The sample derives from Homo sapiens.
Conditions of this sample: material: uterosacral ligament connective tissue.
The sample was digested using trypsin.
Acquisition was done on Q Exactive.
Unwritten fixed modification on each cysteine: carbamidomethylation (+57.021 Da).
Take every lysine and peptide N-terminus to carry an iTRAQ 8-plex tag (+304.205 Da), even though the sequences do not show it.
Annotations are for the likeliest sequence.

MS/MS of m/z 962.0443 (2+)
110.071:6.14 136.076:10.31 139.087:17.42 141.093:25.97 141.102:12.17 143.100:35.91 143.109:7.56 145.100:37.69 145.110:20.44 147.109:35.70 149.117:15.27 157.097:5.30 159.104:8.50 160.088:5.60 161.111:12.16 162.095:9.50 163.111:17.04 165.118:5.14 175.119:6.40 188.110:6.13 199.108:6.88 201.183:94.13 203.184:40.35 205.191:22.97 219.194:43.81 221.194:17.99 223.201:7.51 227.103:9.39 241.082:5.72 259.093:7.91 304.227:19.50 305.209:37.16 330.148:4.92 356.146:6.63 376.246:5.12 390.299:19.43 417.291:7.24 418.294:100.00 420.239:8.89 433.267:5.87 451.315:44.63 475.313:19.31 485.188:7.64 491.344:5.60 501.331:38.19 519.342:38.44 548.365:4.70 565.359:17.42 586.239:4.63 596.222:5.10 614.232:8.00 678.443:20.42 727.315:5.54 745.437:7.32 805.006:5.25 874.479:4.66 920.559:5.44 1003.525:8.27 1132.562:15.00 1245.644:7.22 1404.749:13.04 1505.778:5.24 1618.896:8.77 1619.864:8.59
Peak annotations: y(1) +K = 451.315 | y(2) +N = 565.359 | y(3) +L = 678.443 | y(5) +EI = 920.559 | y(9) = 1404.749 | y(10) +T = 1505.778 | b(1) +L = 418.294 | b(2) +T = 519.342 | b(4) +PE = 745.437 | b(5) +E = 874.479 | b(6) +E = 1003.525 | b(7) +E = 1132.562 | b(8) +I = 1245.644 | b(2)-H2O = 501.331 | a(1) = 390.299 | a(2) = 491.344 | PEE internal = 356.146 | PEEE internal = 485.188 | PEEEE internal = 614.232 | PEEEEI internal = 727.315 | intact tag = 305.209
Leading candidate: LTPEEEEILNK [99%]
Error: -4.2 ppm
Share of listed intensity explained: 38%
Backbone bonds with an ion: 9 of 10
Neutral mass: 1922.074 Da